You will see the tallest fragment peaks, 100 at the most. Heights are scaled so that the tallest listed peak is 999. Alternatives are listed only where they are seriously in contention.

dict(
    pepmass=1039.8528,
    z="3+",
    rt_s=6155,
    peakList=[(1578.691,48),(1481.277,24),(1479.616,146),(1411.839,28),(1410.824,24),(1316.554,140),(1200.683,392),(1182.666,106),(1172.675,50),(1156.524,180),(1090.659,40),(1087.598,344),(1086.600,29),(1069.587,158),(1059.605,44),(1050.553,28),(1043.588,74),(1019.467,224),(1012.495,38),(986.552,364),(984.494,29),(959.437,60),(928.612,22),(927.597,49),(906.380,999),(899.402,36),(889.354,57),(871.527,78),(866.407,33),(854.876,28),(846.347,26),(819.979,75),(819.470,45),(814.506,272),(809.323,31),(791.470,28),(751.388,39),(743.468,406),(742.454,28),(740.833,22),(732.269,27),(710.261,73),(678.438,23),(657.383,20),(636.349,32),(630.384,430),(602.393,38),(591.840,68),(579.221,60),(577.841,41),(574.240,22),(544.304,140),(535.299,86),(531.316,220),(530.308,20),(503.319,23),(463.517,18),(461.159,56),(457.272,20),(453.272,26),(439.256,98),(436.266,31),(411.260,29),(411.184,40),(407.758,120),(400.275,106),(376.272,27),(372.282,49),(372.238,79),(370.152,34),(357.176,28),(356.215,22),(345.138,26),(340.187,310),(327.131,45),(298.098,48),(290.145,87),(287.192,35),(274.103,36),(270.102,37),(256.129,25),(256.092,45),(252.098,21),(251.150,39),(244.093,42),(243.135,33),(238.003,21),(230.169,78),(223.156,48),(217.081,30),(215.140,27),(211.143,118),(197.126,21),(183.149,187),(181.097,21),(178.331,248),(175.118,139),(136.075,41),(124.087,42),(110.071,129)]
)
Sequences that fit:
1) (+229.16)-GIMVLAGDTLPIEVYC(+57.02)HLPVMC(+57.02)EDR (firm, 99%)
PTMs: a TMT 6/10/11-plex tag on the N-terminus, carbamidomethylation on C16 and carbamidomethylation on C22; Elemental formula: C133[13C]4H222N33[15N]O40S4; Protein match: H/ACA ribonucleoprotein complex subunit 2 (NHP2, Q9NX24); Protein positions: 77-101; Observed mass: 3116.537 Da; Order not fixed by the main ion series: P11-I12, C22-E23
Ions assigned: 110.071 imm H, 136.075 imm Y, 175.118 y1, 183.149 int(LP-CO), 197.126 int(PV), 211.143 int(LP), 215.140 int(TL), 217.081 int(DT), 223.156 int(HL-CO), 230.169 intact tag, 243.135 int(IE), 244.093 int(AGD), 251.150 int(HL), 256.092 int(GDT-H2O), 270.102 int(C(+57.02)H-CO), 274.103 int(GDT), 287.192 b1, 290.145 y2, 298.098 int(C(+57.02)H), 340.187 int(PIE), 345.138 int(AGDT), 357.176 int(LAGD), 372.282 a2, 400.275 b2, 439.256 int(PIEV), 453.272 int(LPIE), 461.159 int(YC(+57.02)H), 503.319 a3, 531.316 b3, 574.240 int(YC(+57.02)HL), 579.221 y4, 602.393 a4, 630.384 b4, 710.261 y5, 732.269 int(PVMC(+57.02)ED), 743.468 b5, 809.323 y6, 814.506 b6, 871.527 b7, 889.354 y7-NH3, 906.380 y7, 959.437 y15 2+, 986.552 b8, 1019.467 y8, 1059.605 a9, 1069.587 b9-H2O, 1087.598 b9, 1156.524 y9, 1182.666 b10-H2O, 1200.683 b10, 1316.554 y10, 1410.824 b12, 1479.616 y11, 1578.691 y12

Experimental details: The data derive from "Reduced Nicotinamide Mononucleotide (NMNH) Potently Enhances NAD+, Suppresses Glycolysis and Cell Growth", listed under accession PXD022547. The sample was taken from Homo sapiens. The sample: material: cultured cells. Digest: trypsin. MS2 spectra: HCD, acquired on Orbitrap Fusion Lumos.